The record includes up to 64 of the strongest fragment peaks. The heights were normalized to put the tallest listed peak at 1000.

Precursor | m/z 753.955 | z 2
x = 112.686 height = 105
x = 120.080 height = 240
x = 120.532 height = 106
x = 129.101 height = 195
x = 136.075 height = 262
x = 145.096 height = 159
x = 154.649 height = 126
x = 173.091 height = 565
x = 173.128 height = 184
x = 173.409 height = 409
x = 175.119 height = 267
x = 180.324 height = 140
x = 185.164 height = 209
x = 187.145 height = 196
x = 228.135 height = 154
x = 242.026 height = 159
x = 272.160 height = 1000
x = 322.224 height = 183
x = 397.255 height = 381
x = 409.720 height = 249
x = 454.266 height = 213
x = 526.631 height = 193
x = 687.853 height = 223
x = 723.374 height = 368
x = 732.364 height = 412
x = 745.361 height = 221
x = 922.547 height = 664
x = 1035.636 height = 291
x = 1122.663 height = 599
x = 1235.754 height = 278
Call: TAVISIGNQLLHLK - probable, 90%
Modified residues: none
Formula: C68H119N19O19
Calculated monoisotopic mass: 1505.8930 Da
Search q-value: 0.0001
From protein: Nesprin-2 (SYNE2, Q8WXH0)
Protein's organism: Homo sapiens
Neutral mass: 1505.895 Da
Residues whose order the peaks leave open: T1-A2, G7-L11, H12-K14
Ion assignments:
x = 112.686 height = 105 annotation = ?
x = 120.080 height = 240 annotation = ?
x = 120.532 height = 106 annotation = ?
x = 129.101 height = 195 annotation = y1-H2O
x = 136.075 height = 262 annotation = ?
x = 145.096 height = 159 annotation = a2
x = 154.649 height = 126 annotation = ?
x = 173.091 height = 565 annotation = b2
x = 173.128 height = 184 annotation = ?
x = 173.409 height = 409 annotation = ?
x = 175.119 height = 267 annotation = ?
x = 180.324 height = 140 annotation = ?
x = 185.164 height = 209 annotation = ?
x = 187.145 height = 196 annotation = ?
x = 228.135 height = 154 annotation = ?
x = 242.026 height = 159 annotation = ?
x = 272.160 height = 1000 annotation = b3
x = 322.224 height = 183 annotation = ?
x = 397.255 height = 381 annotation = y3
x = 409.720 height = 249 annotation = ?
x = 454.266 height = 213 annotation = b5-H2O
x = 526.631 height = 193 annotation = ?
x = 687.853 height = 223 annotation = ?
x = 723.374 height = 368 annotation = ?
x = 732.364 height = 412 annotation = ?
x = 745.361 height = 221 annotation = ?
x = 922.547 height = 664 annotation = y8
x = 1035.636 height = 291 annotation = y9
x = 1122.663 height = 599 annotation = y10
x = 1235.754 height = 278 annotation = y11

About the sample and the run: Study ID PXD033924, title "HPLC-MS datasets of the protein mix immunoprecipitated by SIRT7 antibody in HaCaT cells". Taxon: Homo sapiens. Proteolysis was carried out with trypsin. The instrument was Orbitrap Fusion, and the fragmentation method was HCD.